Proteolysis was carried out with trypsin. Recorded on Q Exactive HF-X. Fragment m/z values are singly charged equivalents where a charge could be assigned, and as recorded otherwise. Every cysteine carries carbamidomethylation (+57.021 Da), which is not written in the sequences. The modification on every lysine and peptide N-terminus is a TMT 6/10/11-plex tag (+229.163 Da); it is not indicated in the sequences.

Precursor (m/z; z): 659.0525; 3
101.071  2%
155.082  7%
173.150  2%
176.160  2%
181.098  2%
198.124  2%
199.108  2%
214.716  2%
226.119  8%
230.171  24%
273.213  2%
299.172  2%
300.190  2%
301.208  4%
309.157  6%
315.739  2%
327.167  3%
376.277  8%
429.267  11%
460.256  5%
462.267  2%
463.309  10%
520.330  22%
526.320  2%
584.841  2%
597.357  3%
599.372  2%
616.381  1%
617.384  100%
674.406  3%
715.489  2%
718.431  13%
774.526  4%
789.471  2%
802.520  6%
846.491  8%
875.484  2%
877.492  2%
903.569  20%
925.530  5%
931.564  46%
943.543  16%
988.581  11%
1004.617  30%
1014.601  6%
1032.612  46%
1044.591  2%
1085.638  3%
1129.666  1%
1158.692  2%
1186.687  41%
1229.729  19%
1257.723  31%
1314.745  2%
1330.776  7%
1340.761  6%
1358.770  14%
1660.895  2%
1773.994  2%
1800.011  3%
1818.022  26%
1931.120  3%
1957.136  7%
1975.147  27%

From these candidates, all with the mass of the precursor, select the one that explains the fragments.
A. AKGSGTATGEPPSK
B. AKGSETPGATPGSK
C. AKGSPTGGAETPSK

B, which is AKGSETPGATPGSK.

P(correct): 99%
Interpreted peaks:
mz,ion
617.384,y4
1032.612,b6
931.564,b5
1186.687,b8
1257.723,b9
1004.617,a6
1975.147,precursor
230.171,cleaved tag
520.330,y3
903.569,a5
1229.729,a9
943.543,y8
1358.770,b10
718.431,y5
463.309,y2
846.491,y7
376.277,y1
226.119,int PGA
1330.776,a10
155.082,int PG
1014.601,b6-H2O
802.520,b4
1340.761,b10-H2O
925.530,y8-H2O
774.526,a4
301.208,b1
327.167,int TPGA
300.190,y4-H2O++
715.489,b3
789.471,y6
1158.692,a8
181.098,int TP-H2O
599.372,y4-H2O
273.213,a1
199.108,int TP
1044.591,y9
584.841,b8-H2O++
1129.666,b7